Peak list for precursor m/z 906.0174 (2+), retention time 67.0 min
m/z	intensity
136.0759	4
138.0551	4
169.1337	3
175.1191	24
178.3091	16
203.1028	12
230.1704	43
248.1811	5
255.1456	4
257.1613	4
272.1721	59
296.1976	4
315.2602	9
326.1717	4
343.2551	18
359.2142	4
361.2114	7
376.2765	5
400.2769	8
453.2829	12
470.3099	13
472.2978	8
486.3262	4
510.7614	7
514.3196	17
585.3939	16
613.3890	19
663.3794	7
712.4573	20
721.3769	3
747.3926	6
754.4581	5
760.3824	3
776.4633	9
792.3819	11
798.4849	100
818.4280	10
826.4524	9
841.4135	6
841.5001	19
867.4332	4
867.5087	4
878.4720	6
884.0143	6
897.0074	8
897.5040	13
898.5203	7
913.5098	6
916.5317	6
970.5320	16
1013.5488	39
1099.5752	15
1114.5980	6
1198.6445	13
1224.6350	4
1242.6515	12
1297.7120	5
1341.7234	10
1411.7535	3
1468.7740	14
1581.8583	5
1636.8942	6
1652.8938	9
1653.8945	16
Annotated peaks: 175.1191 y1; 470.3099 y4; 798.4849 y7; 913.5098 y8; 970.5320 y9; 1099.5752 y10; 1198.6445 y11; 1297.7120 y12; 1411.7535 y13; 1468.7740 y14; 343.2551 b1; 400.2769 b2; 514.3196 b3; 613.3890 b4; 712.4573 b5; 841.5001 b6; 898.5203 b7; 1013.5488 b8; 1114.5980 b9; 1242.6515 b10; 1341.7234 b11; 257.1613 y2-NH3; 453.2829 y4-NH3; 1224.6350 b10-H2O; 315.2602 a1; 486.3262 a3; 585.3939 a4; 897.0074 prec-H2O++; 897.5040 prec-NH3++; 296.1976 int(VPV); 230.1704 whole tag
Top hit: (tmt)-LGNVVEGN(deam)TQVPVVR
Confidence in the match: 99%
Modifications: a TMT 6/10/11-plex tag on the N-terminus and deamidation on N8 | Chemical formula: C76[13C]4H136N21[15N]O25 | Calculated monoisotopic mass: 1810.0152 Da | Mass error: +2.8 ppm | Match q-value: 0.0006

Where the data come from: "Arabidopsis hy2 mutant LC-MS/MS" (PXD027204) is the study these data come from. Taxon: Arabidopsis thaliana. Conditions of this sample: strain: Col-4; material: seedlings; genotype: wild type; medium: half-strength Murashige and Skoog, 1% sucrose, agar; fraction: 5. The protease used was trypsin. Mass spectrometer Orbitrap Fusion Lumos, fragmentation HCD.